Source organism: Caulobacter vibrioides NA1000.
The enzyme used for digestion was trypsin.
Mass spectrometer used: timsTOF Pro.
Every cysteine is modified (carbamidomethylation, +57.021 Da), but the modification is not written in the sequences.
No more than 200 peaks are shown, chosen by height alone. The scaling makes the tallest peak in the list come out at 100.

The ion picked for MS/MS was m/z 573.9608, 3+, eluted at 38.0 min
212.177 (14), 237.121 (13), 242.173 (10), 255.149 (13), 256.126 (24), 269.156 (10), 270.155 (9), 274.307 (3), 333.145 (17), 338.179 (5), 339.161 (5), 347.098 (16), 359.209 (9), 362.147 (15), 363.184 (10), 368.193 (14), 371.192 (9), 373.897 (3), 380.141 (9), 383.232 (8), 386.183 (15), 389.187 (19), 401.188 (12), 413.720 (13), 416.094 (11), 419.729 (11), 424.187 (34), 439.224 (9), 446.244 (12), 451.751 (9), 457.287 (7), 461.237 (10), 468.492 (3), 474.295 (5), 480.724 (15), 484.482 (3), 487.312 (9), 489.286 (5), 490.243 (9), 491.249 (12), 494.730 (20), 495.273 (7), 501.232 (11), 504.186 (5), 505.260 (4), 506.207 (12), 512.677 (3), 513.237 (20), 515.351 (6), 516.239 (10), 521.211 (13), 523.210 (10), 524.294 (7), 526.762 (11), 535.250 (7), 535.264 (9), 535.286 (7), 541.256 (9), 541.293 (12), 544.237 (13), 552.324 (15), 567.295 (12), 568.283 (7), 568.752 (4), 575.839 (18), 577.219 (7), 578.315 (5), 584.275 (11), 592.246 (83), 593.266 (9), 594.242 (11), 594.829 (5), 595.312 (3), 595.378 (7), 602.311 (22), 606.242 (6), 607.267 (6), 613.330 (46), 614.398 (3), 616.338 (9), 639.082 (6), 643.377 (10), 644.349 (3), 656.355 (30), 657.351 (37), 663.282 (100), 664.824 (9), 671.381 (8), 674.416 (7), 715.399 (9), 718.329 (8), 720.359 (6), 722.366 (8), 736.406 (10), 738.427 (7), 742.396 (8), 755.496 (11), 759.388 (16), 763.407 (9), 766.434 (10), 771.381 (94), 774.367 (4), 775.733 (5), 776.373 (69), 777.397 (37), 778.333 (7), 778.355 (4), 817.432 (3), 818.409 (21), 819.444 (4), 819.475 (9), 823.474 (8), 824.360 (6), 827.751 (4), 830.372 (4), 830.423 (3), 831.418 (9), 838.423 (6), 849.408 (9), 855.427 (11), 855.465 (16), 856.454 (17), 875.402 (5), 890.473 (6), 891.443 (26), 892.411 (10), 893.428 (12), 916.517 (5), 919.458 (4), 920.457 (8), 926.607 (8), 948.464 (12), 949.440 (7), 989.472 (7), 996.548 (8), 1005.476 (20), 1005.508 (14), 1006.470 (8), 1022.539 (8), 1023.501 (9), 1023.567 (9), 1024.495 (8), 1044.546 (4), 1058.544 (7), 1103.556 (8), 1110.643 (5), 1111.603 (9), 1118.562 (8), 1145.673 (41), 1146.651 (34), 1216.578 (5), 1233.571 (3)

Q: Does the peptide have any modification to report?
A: No, there is none to report.

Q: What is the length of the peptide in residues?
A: The peptide is 17 residues long.

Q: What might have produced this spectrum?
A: TTTAINLGTALAACGER, probability 0.99

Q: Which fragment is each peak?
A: 521.211 = y4, 592.246 = y5, 663.282 = y6, 776.373 = y7, 948.464 = y9, 1005.476 = y10, 1118.562 = y11, 759.388 = y15^2+, 602.311 = b6, 715.399 = b7, 504.186 = y4-NH3, 830.372 = y8-NH3, 494.730 = y10-NH3^2+, 664.824 = y13-NH3^2+, 855.465 = b9-H2O, 856.454 = b9-NH3, 1111.603 = b12-NH3, 568.283 = prec-NH3^3+, 347.098 = int CGE, 1006.470 = y10 iso1

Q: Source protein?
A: Chromosome partitioning protein ParA (parA, B8GW31), residues 21 to 37.

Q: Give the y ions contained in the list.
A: y4, y5, y6, y7, y9, y10, y11 and y15.

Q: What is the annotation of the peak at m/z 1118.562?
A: Ion y11 is the peak at m/z 1118.562: the last 11 residues (LGTALAACGER), charge 1+.